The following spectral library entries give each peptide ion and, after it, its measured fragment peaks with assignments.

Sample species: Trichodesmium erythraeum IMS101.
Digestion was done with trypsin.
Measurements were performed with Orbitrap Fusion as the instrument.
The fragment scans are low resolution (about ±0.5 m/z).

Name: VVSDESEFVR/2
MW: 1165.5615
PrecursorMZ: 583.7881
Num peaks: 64
136.1 4
156.1 3
157.0 3 y1-18
169.0 3
170.8 5
171.1 51 a2
175.1 8 y1
180.0 4
191.1 5
199.0 16 b2
199.4 4
203.1 5
217.0 4
330.1 3
344.2 4
374.0 4
390.2 3
404.2 4 y3-17
421.2 10 y3
425.1 3
438.2 4
441.1 4
442.2 5
446.9 5
447.7 4
457.2 3
474.9 3
501.2 3
502.2 3 a5
503.1 3
509.0 3
512.6 4
518.2 3
519.1 6
530.1 3 b5
532.1 3
548.2 3
549.2 3
550.3 7 y4
618.2 5
619.2 5
620.2 3
637.3 18 y5
638.3 4 y5 isotope
731.3 5
732.3 5
766.3 32 y6
767.3 11 y6 isotope
775.2 4
818.4 13
819.4 7
820.4 6
881.3 16 y7
882.4 4 y7 isotope
924.3 6
946.3 3
951.3 4 y8-17
968.4 100 y8
968.8 3
969.3 43
969.7 4
970.3 5
1067.4 10 y9
1068.4 9 y9 isotope
Probability correct: 0.99